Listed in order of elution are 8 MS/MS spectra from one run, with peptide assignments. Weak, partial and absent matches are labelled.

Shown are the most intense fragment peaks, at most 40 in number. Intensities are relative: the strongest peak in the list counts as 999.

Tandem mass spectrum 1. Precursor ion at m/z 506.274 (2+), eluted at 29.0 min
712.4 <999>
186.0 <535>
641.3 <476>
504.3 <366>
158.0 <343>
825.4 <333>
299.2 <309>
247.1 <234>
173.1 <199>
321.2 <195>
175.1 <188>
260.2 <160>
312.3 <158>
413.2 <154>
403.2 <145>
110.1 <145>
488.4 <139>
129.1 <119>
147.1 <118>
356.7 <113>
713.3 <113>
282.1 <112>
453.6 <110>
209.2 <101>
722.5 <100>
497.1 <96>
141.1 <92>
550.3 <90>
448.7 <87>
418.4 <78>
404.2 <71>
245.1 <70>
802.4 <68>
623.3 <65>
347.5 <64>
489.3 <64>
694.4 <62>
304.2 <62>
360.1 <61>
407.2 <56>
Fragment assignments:
175.1	y1 +R
304.2	y2 +E
403.2	y3 +V
504.3	y4 +T
641.3	y5 +H
321.2	y5++
712.4	y6 +A
356.7	y6++
825.4	y7 +I
413.2	y7++
448.7	y8++ +A
186.0	b2 +NA
299.2	b3 +I
623.3	y5-H2O
312.3	y5-H2O++
694.4	y6-H2O
282.1	b3-NH3
158.0	a2
497.1	precursor-H2O++
110.1	imm H
713.3	y6 isotope
Match: NAIAHTVER as its M+1 isotope
How sure: 99%
Other contenders: -

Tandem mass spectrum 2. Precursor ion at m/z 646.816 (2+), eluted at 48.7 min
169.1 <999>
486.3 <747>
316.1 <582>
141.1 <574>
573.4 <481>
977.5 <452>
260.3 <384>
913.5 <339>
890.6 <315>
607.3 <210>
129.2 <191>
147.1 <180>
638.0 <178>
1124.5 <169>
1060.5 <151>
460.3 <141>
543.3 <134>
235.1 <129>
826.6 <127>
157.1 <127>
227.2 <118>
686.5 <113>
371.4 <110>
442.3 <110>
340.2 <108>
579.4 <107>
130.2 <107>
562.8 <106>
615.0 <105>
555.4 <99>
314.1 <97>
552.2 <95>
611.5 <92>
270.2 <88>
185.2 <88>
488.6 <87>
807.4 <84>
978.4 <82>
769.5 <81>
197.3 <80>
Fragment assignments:
147.1	y1 +K
260.3	y2 +L
486.3	y4 +PE
573.4	y5 +S
686.5	y6 +L
890.6	y8 +GM[Oxidation]
977.5	y9 +S
185.2	b2 +[Acetyl]-AA
316.1	b3 +M
460.3	b5 +SG
607.3	b6 +M[Oxidation]
807.4	b8 +LS
129.2	y1-H2O
371.4	y3-H2O
555.4	y5-H2O
442.3	b5-H2O
157.1	a2
638.0	precursor-H2O++
978.4	y9 isotope
Match: [Acetyl]-AAMSGM[Oxidation]LSPELK
How sure: 90%
Other contenders: -

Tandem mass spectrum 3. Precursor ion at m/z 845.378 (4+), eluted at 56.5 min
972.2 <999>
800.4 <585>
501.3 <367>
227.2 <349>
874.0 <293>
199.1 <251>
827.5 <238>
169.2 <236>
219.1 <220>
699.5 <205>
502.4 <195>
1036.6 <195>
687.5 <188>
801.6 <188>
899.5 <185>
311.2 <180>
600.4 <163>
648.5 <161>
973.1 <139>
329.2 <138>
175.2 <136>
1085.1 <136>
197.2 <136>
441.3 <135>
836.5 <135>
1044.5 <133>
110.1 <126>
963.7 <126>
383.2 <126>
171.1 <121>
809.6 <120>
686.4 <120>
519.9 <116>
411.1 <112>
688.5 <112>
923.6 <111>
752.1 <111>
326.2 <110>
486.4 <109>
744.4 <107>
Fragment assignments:
175.2	y1 +R
383.2	y3 +HA
699.5	y6 +TSQ
800.4	y7 +T
899.5	y8 +V
600.4	y10++ +YH
809.6	y14++
874.0	y15++ +E
923.6	y16++ +V
972.2	y17++ +P
648.5	y17+++
1085.1	y19++ +PE
219.1	b2 +M[Oxidation]A
519.9	b8++
827.5	b21+++
1036.6	y9 or y18++
110.1	imm H
801.6	y7 isotope
Match: M[Oxidation]AEENKW[Dioxidation]TATPEPVEDTSDYHVTTSQHAR
How sure: 80%
Other contenders: -

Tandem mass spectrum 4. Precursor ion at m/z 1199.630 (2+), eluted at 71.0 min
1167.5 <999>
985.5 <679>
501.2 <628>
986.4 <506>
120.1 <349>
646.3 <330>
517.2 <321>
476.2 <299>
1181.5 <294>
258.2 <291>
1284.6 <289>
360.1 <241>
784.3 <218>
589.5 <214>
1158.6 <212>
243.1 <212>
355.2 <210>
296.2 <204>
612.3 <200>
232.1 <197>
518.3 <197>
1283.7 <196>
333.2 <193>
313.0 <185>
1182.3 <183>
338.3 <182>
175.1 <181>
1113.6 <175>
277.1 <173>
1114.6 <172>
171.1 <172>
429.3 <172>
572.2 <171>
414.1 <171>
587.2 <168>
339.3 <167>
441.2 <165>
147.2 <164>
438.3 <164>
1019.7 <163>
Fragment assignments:
175.1	y1 +R
232.1	y2 +G
333.2	y3 +T
517.2	y5 +AL
646.3	y6 +E
985.5	y9 +PLE
1113.6	y10 +K
1283.7	y12 +GL
1019.7	y19++
360.1	b3 +VLM[Oxidation]
1284.6	b12
441.2	b4-H2O
986.4	y9 isotope
Match: VLM[Oxidation]VSSHTQDGLKPLEEALTGR as its M+1 isotope
How sure: 90%
Other contenders: -

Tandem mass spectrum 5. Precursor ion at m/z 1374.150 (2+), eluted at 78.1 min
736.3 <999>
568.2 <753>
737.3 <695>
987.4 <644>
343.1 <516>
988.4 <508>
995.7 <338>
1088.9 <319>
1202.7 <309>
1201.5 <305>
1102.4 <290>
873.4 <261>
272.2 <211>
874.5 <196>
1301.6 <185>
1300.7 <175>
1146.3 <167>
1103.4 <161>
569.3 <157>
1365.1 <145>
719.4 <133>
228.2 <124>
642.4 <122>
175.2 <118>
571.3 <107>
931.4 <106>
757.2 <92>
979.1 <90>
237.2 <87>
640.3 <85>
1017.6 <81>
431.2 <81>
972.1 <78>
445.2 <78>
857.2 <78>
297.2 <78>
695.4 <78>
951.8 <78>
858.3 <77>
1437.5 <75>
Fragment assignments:
175.2	y1 +R
272.2	y2 +P
568.2	y5 +PQA
736.3	y7 +PA
873.4	y8 +H
987.4	y9 +N
1102.4	y10 +D
1201.5	y11 +V
1300.7	y12 +V
1437.5	y13 +H
857.2	y15++ +FE
931.4	y16++ +F
995.7	y17++ +E
1088.9	y19++ +AD
1146.3	y20++ +D
228.2	b2 +IN
571.3	b5 +DLD
642.4	b6 +A
757.2	b7 +D
343.1	y3 or b3
719.4	y7-NH3 or y13++
1202.7	y21++ or b21++
569.3	y5 isotope
988.4	y9 isotope
1103.4	y10 isotope
Match: INDLDADEFFEHVVDNHPAPQAPR as its M+1 isotope
How sure: 99%
Other contenders: -

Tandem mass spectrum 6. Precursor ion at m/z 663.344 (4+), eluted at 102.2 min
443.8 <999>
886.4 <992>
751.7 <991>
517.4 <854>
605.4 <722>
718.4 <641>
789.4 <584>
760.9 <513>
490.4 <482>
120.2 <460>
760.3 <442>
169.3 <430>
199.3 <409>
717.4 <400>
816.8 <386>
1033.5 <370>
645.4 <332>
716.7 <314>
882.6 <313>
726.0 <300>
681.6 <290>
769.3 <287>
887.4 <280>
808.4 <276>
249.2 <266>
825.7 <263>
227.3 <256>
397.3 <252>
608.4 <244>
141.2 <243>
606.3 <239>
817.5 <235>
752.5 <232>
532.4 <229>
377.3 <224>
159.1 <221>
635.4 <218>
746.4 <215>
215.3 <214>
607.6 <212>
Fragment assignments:
377.3	y3 +TTR
490.4	y4 +L
605.4	y5 +D
718.4	y6 +L
789.4	y7 +A
886.4	y8 +P
443.8	y8++
726.0	b12++
769.3	b13++ +S
882.6	b15++ +LL
249.2	b2-NH3
825.7	b14++ or b22+++
120.2	imm F
159.1	imm W
606.3	y5 isotope
887.4	y8 isotope
Match: QHIDDATWQHFASLLPALDLTTR as its M+1 isotope
How sure: 90%
Other contenders: -

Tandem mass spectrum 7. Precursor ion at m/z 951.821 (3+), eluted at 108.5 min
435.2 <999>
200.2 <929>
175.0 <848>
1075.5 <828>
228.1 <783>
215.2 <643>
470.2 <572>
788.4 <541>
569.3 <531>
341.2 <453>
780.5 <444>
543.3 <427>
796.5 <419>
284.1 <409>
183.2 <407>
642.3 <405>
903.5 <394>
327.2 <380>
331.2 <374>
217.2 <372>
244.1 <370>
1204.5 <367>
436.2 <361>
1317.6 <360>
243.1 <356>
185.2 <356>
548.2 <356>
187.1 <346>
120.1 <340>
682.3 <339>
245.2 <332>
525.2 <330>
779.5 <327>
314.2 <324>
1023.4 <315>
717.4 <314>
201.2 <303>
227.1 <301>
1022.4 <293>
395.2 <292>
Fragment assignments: nothing assigned
Match: unidentified

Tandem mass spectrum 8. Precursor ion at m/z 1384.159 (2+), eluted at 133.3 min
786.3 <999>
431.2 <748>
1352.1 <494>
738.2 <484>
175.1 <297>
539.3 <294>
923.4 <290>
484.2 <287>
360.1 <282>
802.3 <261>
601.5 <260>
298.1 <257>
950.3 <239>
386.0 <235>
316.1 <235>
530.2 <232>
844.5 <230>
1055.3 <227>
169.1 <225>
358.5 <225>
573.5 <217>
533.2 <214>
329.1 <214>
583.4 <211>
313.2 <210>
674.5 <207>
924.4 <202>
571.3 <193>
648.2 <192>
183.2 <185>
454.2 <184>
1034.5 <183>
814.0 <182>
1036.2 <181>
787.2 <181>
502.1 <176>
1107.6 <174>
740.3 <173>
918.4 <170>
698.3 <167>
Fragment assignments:
923.4	y8
1107.6	y10 +AL
386.0	b4
533.2	b5 +F
648.2	b6 +D
924.4	y8 isotope
Match: GC[Carbamidomethyl]PAFDVAAAC[Carbamidomethyl]AGFTYALSIADQYVK as its M+1 isotope
How sure: 60%
Other contenders: -

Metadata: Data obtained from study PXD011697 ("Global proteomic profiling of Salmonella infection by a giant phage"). Sampled organism(s): Salmonella phage SPN3US. Experimental condition: material: cells; medium: M9CA medium with glucose. The peptides come from proteins digested with trypsin. The instrument was Orbitrap Fusion Lumos. MS2 resolution: low (0.5 m/z tolerance).